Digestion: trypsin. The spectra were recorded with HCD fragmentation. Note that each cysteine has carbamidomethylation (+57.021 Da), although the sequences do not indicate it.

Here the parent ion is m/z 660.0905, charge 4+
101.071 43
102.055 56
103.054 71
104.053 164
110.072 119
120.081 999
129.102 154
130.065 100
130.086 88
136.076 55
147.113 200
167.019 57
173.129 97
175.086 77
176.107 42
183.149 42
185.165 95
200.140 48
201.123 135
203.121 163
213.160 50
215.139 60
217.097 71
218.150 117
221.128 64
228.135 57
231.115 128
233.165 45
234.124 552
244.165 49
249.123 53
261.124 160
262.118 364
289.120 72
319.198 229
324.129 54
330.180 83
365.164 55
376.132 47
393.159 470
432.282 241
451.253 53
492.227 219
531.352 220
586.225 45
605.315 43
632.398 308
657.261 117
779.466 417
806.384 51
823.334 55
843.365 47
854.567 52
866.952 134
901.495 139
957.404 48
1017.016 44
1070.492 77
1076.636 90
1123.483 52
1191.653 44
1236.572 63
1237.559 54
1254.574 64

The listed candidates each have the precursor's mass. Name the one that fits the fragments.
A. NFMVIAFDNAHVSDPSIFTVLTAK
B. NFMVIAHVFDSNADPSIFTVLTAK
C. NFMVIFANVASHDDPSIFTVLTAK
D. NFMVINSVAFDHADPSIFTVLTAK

Candidate D, NFMVINSVAFDHADPSIFTVLTAK. Compare the matched b and y ions: 14 for A, 14 for B, 14 for C and 16 for D.

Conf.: very high, 99%
Assigned peaks: 104.053 (imm(M)), 110.072 (imm(H)), 120.081 (imm(F)), 129.102 (y1-H2O), 130.086 (y1-NH3), 147.113 (y1), 185.165 (internal VI-CO), 200.140 (y2-H2O), 201.123 (y2-NH3), 203.121 (internal MV-CO), 213.160 (internal VI), 215.139 (internal LT), 218.150 (y2), 221.128 (internal FT-CO), 228.135 (internal IN), 231.115 (internal MV), 234.124 (a2), 249.123 (internal FT), 262.118 (b2), 319.198 (y3), 324.129 (internal DHA), 365.164 (a3), 376.132 (b3-NH3), 393.159 (b3), 432.282 (y4), 492.227 (b4), 531.352 (y5), 605.315 (b5), 632.398 (y6), 779.466 (y7), 806.384 (b7), 866.952 (y16²⁺), 1017.016 (y19²⁺), 1076.636 (y10), 1191.653 (y11)